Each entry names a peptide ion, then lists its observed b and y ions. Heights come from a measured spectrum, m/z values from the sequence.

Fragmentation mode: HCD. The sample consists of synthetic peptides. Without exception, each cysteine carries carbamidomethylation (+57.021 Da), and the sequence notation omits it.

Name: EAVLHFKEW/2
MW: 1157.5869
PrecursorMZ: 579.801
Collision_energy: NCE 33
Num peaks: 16
201.087 38 b2
205.097 72 y1
300.155 38 b3
334.140 6 y2
373.685 16 y5(2+)
413.239 16 b4
430.227 9 y6(2+)
462.235 19 y3
477.756 9 b8(2+)
515.279 100 y8(2+)
550.298 12 b5
609.303 19 y4
697.367 12 b6
746.362 31 y5
859.446 16 y6
954.504 28 b8

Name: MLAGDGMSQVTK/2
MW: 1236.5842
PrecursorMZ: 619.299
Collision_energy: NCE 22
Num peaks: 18
147.113 4 y1
245.132 54 b2
248.160 6 y2
316.169 18 b3
347.229 4 y3
373.190 2 b4
488.217 8 b5
497.237 16 y10(2+)
553.779 12 y11(2+)
562.320 10 y5
693.360 4 y6
750.381 16 y7
865.408 10 y8
922.430 38 y9
990.438 2 b10
993.467 100 y10
1091.486 2 b11
1106.551 6 y11

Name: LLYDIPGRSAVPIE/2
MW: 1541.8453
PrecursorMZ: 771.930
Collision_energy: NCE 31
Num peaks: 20
148.060 3 y1
227.175 29 b2
261.145 8 y2
358.197 54 y3
390.239 4 b3
457.266 2 y4
463.259 1 y9(2+)
505.266 26 b4
543.801 2 b10(2+)
618.350 2 b5
771.436 6 y7
828.457 3 y8
925.510 100 y9
928.525 1 b8
1038.594 10 y10
1086.594 10 b10
1153.621 12 y11
1185.663 61 b11
1316.684 16 y12
1395.799 1 b13